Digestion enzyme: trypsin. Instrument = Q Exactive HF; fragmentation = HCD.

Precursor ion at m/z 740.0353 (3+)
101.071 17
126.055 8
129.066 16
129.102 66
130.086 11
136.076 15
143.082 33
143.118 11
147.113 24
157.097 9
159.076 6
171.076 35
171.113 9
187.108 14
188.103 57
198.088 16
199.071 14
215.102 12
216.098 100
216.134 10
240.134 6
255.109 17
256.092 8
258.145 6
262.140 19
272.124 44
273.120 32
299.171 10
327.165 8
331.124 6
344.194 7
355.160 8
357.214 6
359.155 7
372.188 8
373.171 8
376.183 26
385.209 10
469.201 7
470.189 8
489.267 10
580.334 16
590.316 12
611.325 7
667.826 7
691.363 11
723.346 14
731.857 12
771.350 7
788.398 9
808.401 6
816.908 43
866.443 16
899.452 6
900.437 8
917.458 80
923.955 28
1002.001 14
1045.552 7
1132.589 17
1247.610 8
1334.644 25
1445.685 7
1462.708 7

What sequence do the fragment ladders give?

The precursor's neutral mass is 2217.084 Da, given m/z 740.0353 and charge 3+.

With water plus a proton (19.018) as the starting point, the y ladder from the C-terminus reads:
y1 147.113: +128.095 = K
y2 262.140: +115.027 = D
y3 376.183: +114.043 = N
y4 489.267: +113.084 = L/I
y5 590.316: +101.049 = T
y6 691.363: +101.047 = T
y8 917.458: +226.095 = perhaps E + P (order unknown)
y9 1045.552: +128.094 = K
y10 1132.589: +87.037 = S
y11 1247.610: +115.021 = D
y12 1334.644: +87.034 = S
y13 1462.708: +128.064 = Q
The last y ion falls 755.38 short of MH+, which corresponds to a stretch of undetermined residues

For the b series, read from the N-terminus and start from a proton (1.007):
b2 216.098: +215.091 = perhaps N + T, or Q + S (order unknown)
b3 273.120: +57.022 = G
b4 372.188: +99.068 = V

Across the two ladders, b 372.188 to the complement of y 1462.708: 384.20 = a stretch of undetermined residues

Reading, N- to C-terminus: [215.091]GV[384.20]QSDSK[226.095]TTLNDK (unresolved stretches are given as masses). L = Leu or Ile.

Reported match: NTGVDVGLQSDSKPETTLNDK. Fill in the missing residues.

NT weighs 215.091, for the gap of 215.091.
DVGL weighs 384.201, for the gap of 384.20.
PE weighs 226.095, for the gap of 226.095.
Its calculated mass is 2217.076 Da, and the precursor gives 2217.084.

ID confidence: 0.99
Labelled peaks: 101.071 (Imm-Q); 129.102 (y1-H2O); 130.086 (y1-NH3); 143.118 (GL-CO internal); 147.113 (y1); 157.097 (GV internal); 159.076 (TG internal); 171.113 (GL internal); 187.108 (VD-CO internal); 188.103 (a2); 198.088 (b2-H2O); 199.071 (b2-NH3); 215.102 (VD internal); 216.098 (b2); 216.134 (SK internal); 240.134 (TGV-H2O internal); 255.109 (b3-H2O); 256.092 (b3-NH3); 258.145 (TGV internal); 262.140 (y2); 272.124 (GVD internal); 273.120 (b3); 299.171 (GLQ internal); 331.124 (QSD internal); 344.194 (a4); 355.160 (b4-NH3); 359.155 (y3-NH3); 372.188 (b4); 373.171 (TGVD internal); 376.183 (y3); 385.209 (DVGL internal); 469.201 (b5-H2O); 470.189 (b5-NH3); 489.267 (y4); 590.316 (y5); 667.826 (y12(2+)); 691.363 (y6); 723.346 (y13-NH3(2+)); 731.857 (y13(2+)); 788.398 (y14(2+)); 808.401 (y15-NH3(2+)); 816.908 (y15(2+)); 866.443 (y16(2+)); 899.452 (y8-H2O); 900.437 (y8-NH3); 917.458 (y8); 923.955 (y17(2+)); 1002.001 (y19(2+)); 1045.552 (y9); 1132.589 (y10); 1247.610 (y11); 1334.644 (y12); 1445.685 (y13-NH3); 1462.708 (y13)